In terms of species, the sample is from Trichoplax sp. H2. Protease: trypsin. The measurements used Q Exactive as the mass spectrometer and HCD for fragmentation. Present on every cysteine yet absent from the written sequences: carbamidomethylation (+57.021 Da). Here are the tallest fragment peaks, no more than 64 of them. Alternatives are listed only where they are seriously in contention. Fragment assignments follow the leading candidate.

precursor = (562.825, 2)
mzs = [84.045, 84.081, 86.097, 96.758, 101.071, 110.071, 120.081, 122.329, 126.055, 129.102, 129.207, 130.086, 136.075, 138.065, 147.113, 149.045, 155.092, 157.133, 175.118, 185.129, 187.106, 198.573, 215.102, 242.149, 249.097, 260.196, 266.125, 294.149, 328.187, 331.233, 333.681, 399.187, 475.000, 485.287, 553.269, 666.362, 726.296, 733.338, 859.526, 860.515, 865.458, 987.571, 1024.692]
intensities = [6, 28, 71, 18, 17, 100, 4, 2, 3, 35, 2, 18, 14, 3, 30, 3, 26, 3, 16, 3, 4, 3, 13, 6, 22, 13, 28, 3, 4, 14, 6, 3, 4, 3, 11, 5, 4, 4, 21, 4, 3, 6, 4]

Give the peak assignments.
y1 +K: 147.113
y2 +L: 260.196
y3 +A: 331.233
y8: 859.526
y9 +Q: 987.571
b2 +HQ: 266.125
b5 +STV: 553.269
b6 +I: 666.362
b6^2: 333.681
b8 +QA: 865.458
y1-H2O: 129.102
y1-NH3: 130.086
y9-H2O^2: 485.287
b2-NH3: 249.097
int(AL-CO): 157.133
int(AL): 185.129
int(IQ): 242.149
Imm-Q-NH3: 84.045
Imm-K-NH3: 84.081
Imm-L/I: 86.097
Imm-Q: 101.071
Imm-H: 110.071

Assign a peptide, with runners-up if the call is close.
{"HQSTVIQALK": "99%"}